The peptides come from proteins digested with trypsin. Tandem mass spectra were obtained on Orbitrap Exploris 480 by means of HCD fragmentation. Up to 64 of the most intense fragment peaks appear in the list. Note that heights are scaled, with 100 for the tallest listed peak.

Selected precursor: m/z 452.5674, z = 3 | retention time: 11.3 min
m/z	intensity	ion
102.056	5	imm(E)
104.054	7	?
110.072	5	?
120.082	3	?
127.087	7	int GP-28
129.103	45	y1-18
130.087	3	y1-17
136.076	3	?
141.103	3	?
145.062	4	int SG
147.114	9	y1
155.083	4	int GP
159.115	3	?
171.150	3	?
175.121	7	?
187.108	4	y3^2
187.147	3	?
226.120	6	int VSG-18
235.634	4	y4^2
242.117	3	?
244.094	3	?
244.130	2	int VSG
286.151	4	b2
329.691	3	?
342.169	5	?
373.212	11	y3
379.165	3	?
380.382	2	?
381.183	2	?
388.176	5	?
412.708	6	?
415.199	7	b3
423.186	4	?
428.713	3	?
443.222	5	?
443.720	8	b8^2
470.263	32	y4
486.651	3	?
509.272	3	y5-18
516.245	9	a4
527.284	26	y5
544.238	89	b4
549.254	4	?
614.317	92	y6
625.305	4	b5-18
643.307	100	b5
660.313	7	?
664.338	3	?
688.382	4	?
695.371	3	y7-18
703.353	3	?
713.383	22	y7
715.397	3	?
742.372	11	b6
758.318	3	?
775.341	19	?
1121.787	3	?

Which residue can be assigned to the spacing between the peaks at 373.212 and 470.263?
The difference is 97.051, which corresponds to proline (P), residue mass 97.053.

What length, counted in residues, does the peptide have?
12 residues long.

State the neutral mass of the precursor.
Result 1354.680 Da; calc: (m/z − 1.00728) × 3.

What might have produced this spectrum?
REEEVVSGPPEK, 99%

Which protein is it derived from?
Glycine--tRNA ligase beta subunit (glyS, A0A4P6HJZ1, Solidesulfovibrio carbinolicus), residues 65 to 76.

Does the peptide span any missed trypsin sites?
1 left uncut: after R1.

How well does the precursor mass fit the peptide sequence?
The expected m/z is 452.5649, making the error +5.5 ppm.